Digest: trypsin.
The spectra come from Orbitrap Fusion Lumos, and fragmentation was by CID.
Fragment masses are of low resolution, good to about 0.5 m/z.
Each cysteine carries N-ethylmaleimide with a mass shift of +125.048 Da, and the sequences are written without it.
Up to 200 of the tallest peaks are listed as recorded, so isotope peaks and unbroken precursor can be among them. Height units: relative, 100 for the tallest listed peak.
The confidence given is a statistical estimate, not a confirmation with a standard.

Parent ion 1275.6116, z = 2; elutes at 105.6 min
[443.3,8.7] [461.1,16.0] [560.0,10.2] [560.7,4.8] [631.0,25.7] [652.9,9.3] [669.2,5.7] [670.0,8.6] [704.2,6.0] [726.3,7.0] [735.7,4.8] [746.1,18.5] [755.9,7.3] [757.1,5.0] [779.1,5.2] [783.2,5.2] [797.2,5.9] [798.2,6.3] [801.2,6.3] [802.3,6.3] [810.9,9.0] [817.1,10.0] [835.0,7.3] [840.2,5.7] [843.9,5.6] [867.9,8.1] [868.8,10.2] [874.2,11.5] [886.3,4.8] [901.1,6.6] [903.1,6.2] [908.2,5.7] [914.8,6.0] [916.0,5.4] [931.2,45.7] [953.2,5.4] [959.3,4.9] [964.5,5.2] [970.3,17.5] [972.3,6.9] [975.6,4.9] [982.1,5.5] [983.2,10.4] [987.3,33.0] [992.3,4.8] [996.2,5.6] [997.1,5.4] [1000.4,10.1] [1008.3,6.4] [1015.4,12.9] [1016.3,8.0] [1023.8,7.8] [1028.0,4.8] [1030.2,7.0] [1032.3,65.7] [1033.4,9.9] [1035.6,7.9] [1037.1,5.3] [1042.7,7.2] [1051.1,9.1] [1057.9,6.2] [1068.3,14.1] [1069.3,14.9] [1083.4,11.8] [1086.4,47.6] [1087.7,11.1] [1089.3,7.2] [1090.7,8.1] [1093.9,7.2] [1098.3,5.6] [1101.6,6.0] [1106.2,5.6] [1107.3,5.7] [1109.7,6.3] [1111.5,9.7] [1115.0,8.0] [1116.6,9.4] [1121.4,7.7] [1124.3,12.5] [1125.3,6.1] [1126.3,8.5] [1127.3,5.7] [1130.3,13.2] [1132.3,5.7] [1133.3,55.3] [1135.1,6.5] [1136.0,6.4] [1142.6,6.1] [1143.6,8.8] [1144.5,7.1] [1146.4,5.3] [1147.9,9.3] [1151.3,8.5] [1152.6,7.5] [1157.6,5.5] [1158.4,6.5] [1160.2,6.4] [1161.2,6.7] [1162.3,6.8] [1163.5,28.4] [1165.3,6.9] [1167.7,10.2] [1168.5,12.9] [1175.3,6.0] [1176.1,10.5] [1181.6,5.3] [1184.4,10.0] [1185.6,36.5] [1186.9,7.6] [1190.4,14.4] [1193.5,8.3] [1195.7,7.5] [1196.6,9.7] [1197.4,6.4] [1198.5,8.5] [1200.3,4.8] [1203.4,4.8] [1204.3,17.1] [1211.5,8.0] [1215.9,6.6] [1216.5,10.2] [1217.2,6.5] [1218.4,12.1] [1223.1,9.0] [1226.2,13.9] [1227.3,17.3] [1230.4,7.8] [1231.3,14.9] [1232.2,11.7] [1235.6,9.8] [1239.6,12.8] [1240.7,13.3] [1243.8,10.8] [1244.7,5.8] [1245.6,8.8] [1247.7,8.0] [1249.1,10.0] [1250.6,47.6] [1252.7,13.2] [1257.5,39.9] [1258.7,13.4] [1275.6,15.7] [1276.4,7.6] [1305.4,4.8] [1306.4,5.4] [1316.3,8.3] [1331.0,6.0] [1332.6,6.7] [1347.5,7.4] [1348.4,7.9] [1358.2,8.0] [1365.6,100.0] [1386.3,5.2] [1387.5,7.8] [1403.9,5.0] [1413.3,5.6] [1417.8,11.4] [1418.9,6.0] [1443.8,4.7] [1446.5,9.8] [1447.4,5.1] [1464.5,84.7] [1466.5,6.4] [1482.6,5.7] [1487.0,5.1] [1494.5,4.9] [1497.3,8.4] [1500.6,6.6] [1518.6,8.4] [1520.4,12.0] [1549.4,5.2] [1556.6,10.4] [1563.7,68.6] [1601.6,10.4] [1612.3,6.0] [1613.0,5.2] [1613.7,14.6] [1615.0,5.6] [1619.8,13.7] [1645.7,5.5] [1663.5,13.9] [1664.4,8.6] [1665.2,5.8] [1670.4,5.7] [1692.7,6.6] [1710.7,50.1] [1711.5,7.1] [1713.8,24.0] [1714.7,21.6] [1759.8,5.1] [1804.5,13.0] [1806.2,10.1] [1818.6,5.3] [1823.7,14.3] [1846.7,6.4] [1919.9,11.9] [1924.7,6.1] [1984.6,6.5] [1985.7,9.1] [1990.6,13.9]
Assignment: AVNPDETLFVVDSMTGQDAVNTAR
Match probability: 0.99
Mods: none | Chemical formula: C107H172N30O40S | Precursor error: +0.7 ppm | Share of listed intensity explained: 41% | Bond coverage: 16 of 23 | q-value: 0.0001 | Precursor neutral mass: 2549.209 Da | Order taken from the database: A1-N3, P4-E6, N21-R24
Peak labels: 461.1 -> y4; 560.0 -> y5; 746.1 -> y7; 840.2 -> b8; 874.2 -> y8; 931.2 -> y9; 970.3 -> b9-NH3; 987.3 -> b9; 1015.4 -> y10-NH3; 1016.3 -> y10-NH3 iso1; 1032.3 -> y10; 1033.4 -> y10 iso1; 1068.3 -> b10-H2O; 1069.3 -> b10-NH3; 1086.4 -> b10; 1133.3 -> y21^2+; 1146.4 -> y11-NH3; 1163.5 -> y11; 1168.5 -> b11-NH3; 1185.6 -> b11; 1250.6 -> y12; 1347.5 -> y13-H2O; 1348.4 -> y13-NH3; 1365.6 -> y13; 1387.5 -> b13; 1446.5 -> y14-H2O; 1464.5 -> y14; 1500.6 -> b14-H2O; 1518.6 -> b14; 1563.7 -> y15; 1601.6 -> b15-H2O; 1619.8 -> b15; 1692.7 -> y16-H2O; 1710.7 -> y16; 1823.7 -> y17; 1919.9 -> b18; 1924.7 -> y18; 1990.6 -> b19